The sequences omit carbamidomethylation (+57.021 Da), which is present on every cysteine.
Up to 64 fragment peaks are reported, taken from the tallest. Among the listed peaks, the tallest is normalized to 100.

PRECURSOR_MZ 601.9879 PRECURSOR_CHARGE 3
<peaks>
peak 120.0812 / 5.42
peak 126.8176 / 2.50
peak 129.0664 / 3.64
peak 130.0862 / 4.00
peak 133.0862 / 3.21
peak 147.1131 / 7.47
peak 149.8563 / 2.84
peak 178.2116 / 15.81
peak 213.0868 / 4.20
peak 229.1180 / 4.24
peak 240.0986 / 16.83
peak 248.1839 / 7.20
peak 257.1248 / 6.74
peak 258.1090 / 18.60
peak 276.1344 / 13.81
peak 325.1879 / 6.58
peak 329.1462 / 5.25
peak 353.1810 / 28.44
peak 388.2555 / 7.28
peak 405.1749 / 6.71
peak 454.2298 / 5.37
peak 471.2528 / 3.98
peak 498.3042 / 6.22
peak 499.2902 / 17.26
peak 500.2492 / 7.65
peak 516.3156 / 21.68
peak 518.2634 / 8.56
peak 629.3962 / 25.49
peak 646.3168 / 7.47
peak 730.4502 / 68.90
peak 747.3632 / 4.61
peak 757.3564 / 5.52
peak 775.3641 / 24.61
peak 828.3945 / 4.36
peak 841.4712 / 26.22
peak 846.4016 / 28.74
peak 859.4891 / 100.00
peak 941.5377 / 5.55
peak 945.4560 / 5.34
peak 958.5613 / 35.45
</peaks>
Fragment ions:
* 120.0812 = Imm-F
* 130.0862 = y1-NH3
* 147.1131 = y1
* 229.1180 = VE internal
* 240.0986 = b2-H2O
* 257.1248 = QQ internal
* 258.1090 = b2
* 276.1344 = FQ internal
* 329.1462 = QEA internal
* 353.1810 = b3-H2O
* 388.2555 = y3
* 405.1749 = FQE internal
* 498.3042 = y4-H2O
* 499.2902 = y4-NH3
* 500.2492 = b4-H2O
* 516.3156 = y4
* 518.2634 = b4
* 629.3962 = y5
* 646.3168 = b5
* 730.4502 = y6
* 757.3564 = b6-H2O
* 775.3641 = b6
* 828.3945 = b7-H2O
* 841.4712 = y7-H2O
* 846.4016 = b7
* 859.4891 = y7
* 941.5377 = y8-NH3
* 958.5613 = y8
Putative IDs:
1) EQLFQEAVETLQQLK (confident)
Modified residues: none | Formula: C80H130N20O27 | Monoisotopic mass: 1802.9414 Da | Bonds covered: 11 of 14 | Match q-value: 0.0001

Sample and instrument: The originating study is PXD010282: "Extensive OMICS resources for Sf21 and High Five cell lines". Species listed for the study: Spodoptera frugiperda and Trichoplusia ni. Sample conditions: strain: High Five; material: cells; extract: tryptic peptides, high pH reversed-phase prefractionated; method: MaxQuant Andromeda peak list, HCD FTMS. Digestion protease: trypsin. Multiply charged fragments may be listed at their singly charged m/z, since the data were charge-deconvoluted.